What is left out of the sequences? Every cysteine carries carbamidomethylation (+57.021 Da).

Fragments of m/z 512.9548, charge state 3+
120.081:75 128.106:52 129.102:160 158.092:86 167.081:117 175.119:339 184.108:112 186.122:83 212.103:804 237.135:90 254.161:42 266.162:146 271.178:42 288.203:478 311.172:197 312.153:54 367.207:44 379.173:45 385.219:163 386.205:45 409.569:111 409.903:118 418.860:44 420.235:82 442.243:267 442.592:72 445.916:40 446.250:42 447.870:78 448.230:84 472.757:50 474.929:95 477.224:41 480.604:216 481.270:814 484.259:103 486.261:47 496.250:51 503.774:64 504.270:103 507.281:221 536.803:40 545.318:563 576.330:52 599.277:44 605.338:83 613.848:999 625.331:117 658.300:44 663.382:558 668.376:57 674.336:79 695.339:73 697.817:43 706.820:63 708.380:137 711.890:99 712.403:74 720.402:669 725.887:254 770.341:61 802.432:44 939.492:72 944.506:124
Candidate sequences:
  PNVHKPRPHGELR (firm, 99%)
Chemical formula: C67H109N25O17; Precursor error: -0.5 ppm; Explained intensity: 74%; Bond coverage: 8 of 12; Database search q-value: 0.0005; Species: Dicentrarchus labrax; Order not fixed by the main ion series: P6-R7, P8-E11
Labelled peaks: 158.092 -> y1-NH3, 175.119 -> y1, 184.108 -> a2, 212.103 -> b2, 237.135 -> VH internal, 254.161 -> PR internal, 266.162 -> HK internal, 271.178 -> y2-NH3, 288.203 -> y2, 311.172 -> b3, 409.569 -> y10+++, 409.903 -> y10+++ iso1, 420.235 -> a4, 442.592 -> y11+++, 448.230 -> b4, 472.757 -> y8-NH3++, 480.604 -> y12+++, 481.270 -> y8++, 507.281 -> precursor-NH3+++, 536.803 -> y9-NH3++, 545.318 -> y9++, 576.330 -> b5, 605.338 -> y10-NH3++, 613.848 -> y10++, 625.331 -> b11++, 663.382 -> y11++, 674.336 -> PRPHGE internal, 708.380 -> y6, 711.890 -> y12-NH3++, 720.402 -> y12++, 944.506 -> y8-NH3

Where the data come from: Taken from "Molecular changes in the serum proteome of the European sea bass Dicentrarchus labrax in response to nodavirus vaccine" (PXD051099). The sample is from Dicentrarchus labrax. Recorded for this sample: material: blood serum. Cleavage enzyme: trypsin. The data come from Orbitrap Exploris 480.